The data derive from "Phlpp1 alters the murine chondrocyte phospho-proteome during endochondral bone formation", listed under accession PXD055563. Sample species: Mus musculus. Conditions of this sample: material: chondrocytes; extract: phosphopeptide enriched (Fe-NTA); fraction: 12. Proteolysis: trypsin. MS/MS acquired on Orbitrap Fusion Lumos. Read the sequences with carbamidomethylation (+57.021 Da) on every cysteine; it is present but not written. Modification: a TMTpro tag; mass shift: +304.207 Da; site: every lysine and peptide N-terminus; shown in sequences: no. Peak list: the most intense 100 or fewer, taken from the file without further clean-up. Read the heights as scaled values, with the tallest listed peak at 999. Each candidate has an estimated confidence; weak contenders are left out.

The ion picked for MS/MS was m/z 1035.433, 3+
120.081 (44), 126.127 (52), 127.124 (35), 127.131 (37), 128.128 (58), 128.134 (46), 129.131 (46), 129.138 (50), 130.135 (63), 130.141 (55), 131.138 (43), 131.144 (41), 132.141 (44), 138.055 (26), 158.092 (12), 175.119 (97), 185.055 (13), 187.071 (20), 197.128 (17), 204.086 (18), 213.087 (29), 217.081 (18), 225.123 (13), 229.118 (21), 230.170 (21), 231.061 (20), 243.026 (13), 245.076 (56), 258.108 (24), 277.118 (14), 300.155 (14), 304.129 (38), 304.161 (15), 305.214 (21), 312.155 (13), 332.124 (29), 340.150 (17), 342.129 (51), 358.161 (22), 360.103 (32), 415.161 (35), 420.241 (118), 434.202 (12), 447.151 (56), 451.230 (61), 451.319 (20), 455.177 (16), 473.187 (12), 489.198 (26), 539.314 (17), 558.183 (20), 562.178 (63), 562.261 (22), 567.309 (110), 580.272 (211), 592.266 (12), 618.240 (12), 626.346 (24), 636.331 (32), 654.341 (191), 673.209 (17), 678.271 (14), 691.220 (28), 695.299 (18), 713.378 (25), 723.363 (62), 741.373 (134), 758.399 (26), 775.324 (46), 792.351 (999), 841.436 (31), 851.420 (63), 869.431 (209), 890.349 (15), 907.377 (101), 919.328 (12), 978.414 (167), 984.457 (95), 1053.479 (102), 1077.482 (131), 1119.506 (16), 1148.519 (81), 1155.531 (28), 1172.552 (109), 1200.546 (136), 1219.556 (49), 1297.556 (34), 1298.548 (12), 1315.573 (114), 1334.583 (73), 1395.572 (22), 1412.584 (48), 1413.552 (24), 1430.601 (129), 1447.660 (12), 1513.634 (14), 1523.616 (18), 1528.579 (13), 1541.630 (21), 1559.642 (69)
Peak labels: 175.119 (y1 +R); 304.161 (y2 +E); 451.230 (y3 +F); 580.272 (y4 +E); 695.299 (y5 +D); 792.351 (y6 +P); 907.377 (y7 +D); 978.414 (y8 +A); 1077.482 (y9 +V); 1148.519 (y10 +A); 1219.556 (y11 +A); 1334.583 (y12 +D); 1447.660 (y13 +L); 420.241 (b1 +D); 567.309 (b2 +F); 654.341 (b3 +S); 741.373 (b4 +S); 869.431 (b5 +Q); 984.457 (b6 +D); 1413.552 (b9 +S[Phospho]FD); 1528.579 (b10 +D); 158.092 (y1-NH3); 434.202 (y3-NH3); 562.261 (y4-H2O); 678.271 (y5-NH3); 775.324 (y6-NH3); 890.349 (y7-NH3); 636.331 (b3-H2O); 723.363 (b4-H2O); 851.420 (b5-H2O); 1053.479 (b7-H3PO4); 1200.546 (b8-H3PO4); 1315.573 (b9-H3PO4); 1430.601 (b10-H3PO4); 1559.642 (b11-H3PO4); 539.314 (a2); 626.346 (a3); 713.378 (a4); 841.436 (a5); 187.071 (internal-DA); 213.087 (internal-DP); 217.081 (internal-DE-CO); 229.118 (internal-LD); 231.061 (internal-DD); 245.076 (internal-DE); 258.108 (internal-DAA); 277.118 (internal-EF); 300.155 (internal-LDA); 340.150 (internal-DEL-H2O); 342.129 (internal-PDE); 358.161 (internal-DEL); 360.103 (internal-DDE); 473.187 (internal-DDEL); 489.198 (internal-PDEF); 618.240 (internal-PDEFE); 120.081 (imm F); 305.214 (tag ion); 126.127 (reporter ion); 127.124 (reporter ion); 127.131 (reporter ion); 128.128 (reporter ion); 128.134 (reporter ion); 129.131 (reporter ion); 129.138 (reporter ion); 130.135 (reporter ion); 130.141 (reporter ion); 131.138 (reporter ion); 131.144 (reporter ion); 132.141 (reporter ion)
Proposed peptide: DFSSQDS[Phospho]FDDELDAAVADPDEFER
Confidence in the match: secure, 99%
Modifications: phosphorylation on S7
Chemical formula: C123[13C]7H188N29[15N]2O55P
Intensity explained: 85%
Bonds covered: 21 of 23
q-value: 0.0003
Measured neutral mass: 3103.277 Da
Residues the ladder does not order: S7-D9